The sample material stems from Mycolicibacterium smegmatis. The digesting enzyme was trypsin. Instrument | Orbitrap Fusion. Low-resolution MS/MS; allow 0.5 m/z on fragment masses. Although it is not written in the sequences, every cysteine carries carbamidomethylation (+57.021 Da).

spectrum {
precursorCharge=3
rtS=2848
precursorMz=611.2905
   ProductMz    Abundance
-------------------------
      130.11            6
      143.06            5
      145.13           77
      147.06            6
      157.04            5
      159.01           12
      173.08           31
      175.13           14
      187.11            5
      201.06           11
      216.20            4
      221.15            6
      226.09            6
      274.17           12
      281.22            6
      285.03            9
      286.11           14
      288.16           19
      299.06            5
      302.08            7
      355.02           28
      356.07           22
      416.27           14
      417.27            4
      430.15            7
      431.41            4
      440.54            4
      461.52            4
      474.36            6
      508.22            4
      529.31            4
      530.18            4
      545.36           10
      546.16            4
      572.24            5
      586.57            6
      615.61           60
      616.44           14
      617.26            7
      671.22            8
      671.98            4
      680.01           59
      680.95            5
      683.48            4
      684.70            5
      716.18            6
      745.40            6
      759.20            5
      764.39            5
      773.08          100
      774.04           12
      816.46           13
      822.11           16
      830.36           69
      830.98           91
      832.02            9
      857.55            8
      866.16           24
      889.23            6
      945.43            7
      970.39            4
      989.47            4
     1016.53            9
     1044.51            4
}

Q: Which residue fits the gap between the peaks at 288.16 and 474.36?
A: The distance between the peaks is 186.20, which fits the residue mass of tryptophan (W), 186.08.

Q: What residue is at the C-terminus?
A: Arginine (R).

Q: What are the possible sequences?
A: TADWEGRAEAEAELQR
How sure: 99%

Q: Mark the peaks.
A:
145.13  a2
159.01  imm. W
173.08  b2
175.13  y1
286.11  y2-NH3
288.16  b3
416.27  y3
417.27  y3 M+1
474.36  b4
545.36  y4
615.61  y11^2
680.01  y12^2
745.40  y6
773.08  y13^2
816.46  y7
830.36  y14^2
866.16  y15^2
945.43  y8
1016.53  y9 or b9

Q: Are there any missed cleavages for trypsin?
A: 1, after R7.

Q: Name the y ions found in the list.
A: y1, y3, y4, y6, y7, y8, y11, y12, y13, y14 and y15.

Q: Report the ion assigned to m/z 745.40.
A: m/z 745.40 is due to y6, that is, the last 6 residues (EAELQR), charge 1+.

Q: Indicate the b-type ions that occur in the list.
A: b2, b3 and b4.